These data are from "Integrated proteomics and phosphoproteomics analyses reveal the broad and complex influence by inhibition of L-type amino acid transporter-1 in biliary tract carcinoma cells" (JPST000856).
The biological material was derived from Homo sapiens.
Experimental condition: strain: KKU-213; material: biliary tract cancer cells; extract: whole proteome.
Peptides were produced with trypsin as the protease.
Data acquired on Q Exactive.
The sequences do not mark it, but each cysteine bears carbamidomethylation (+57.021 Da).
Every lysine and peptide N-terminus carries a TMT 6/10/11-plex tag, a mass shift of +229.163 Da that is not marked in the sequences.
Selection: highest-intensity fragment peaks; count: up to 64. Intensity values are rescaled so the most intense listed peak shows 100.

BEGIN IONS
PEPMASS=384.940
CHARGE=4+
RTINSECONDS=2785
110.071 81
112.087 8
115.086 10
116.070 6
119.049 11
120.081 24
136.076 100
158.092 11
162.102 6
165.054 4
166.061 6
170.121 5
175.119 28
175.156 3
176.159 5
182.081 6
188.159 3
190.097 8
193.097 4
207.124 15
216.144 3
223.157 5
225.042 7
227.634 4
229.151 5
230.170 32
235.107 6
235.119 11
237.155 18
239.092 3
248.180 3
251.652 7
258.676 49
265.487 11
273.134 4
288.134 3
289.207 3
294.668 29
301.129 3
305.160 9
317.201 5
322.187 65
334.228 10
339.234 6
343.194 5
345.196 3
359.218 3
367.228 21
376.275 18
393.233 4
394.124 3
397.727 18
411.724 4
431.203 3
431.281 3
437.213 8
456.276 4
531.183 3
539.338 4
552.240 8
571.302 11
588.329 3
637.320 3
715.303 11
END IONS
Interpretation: SRDPHYDDFR, very high
Modifications: only the fixed ones
Calculated mass: 1535.7320 Da
Intensity explained: 64%
Cleavages seen: 9 of 9
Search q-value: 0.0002
Source protein: Lipolysis-stimulated lipoprotein receptor (LSR, Q86X29)
Residues: 546-555
Measured neutral mass: 1535.731 Da
Annotation:
110.071	immonium H
112.087	immonium R-NH3
120.081	immonium F
136.076	immonium Y
158.092	y1-NH3
175.119	y1
207.124	int(PH-CO)
230.170	whole tag
235.119	int(PH)
237.155	b2++
273.134	int(HY-CO)
289.207	a1
294.668	b3++
301.129	int(HY)
305.160	y2-NH3
317.201	b1
322.187	y2
343.194	b4++
394.124	int(YDD)
411.724	b5++
437.213	y3
456.276	b2-NH3
531.183	int(HYDD)
552.240	y4
571.302	b3-NH3
588.329	b3
715.303	y5